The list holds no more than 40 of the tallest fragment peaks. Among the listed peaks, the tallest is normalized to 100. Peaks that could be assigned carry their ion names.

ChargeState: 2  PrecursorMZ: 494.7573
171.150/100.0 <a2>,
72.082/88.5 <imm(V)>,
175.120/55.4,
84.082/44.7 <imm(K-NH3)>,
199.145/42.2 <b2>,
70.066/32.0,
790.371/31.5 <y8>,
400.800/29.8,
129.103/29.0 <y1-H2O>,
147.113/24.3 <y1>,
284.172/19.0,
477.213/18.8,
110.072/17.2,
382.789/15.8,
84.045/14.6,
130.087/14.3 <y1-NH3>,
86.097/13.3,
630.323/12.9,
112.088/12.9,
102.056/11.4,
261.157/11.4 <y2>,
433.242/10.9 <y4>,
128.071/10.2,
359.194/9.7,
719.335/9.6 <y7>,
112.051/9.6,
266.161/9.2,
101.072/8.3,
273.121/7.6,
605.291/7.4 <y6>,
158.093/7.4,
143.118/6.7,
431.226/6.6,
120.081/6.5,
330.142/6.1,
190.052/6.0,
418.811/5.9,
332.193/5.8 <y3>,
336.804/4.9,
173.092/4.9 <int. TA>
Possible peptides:
- VVANGDTANK (confidence 0.99)
Modified residues: none
Chemical formula: C40H69N13O16
Calculated monoisotopic mass: 987.4985 Da
Precursor error: +1.5 ppm
Explained intensity: 54%
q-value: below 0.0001
Precursor neutral mass: 987.500 Da
Residues the ladder does not order: G5-D6

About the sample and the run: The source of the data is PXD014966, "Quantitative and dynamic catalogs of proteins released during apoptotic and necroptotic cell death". Organism: Homo sapiens. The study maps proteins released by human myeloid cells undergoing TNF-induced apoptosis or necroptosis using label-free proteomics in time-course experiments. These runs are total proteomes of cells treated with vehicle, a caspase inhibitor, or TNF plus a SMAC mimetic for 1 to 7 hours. Experimental condition: time: 7 h; method: label-free. Digestion enzyme: trypsin. Acquired with HCD fragmentation.